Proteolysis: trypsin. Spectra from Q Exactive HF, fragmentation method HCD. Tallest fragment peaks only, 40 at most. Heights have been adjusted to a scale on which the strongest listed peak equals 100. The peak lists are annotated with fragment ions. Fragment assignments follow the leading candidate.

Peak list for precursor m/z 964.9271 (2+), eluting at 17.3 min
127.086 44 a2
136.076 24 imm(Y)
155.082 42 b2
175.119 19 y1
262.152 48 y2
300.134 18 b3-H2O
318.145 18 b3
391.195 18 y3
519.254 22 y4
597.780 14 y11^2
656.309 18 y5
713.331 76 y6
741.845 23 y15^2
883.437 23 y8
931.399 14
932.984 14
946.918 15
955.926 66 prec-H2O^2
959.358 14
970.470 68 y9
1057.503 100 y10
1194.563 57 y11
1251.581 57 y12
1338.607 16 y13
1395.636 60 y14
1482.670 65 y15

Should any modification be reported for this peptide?
None to report.

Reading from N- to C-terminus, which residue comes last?
Arginine, i.e. R.

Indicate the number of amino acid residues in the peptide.
It contains 19 residues.

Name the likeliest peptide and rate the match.
GPYESGSGHSSGLGHQESR - near certain

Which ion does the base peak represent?
The signal at m/z 1057.503 is annotated y10: the last 10 residues (SSGLGHQESR), charge 1+.

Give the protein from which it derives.
Hornerin (HRNR, Q86YZ3, Homo sapiens), residues 572 to 590.

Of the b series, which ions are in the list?
b2 and b3.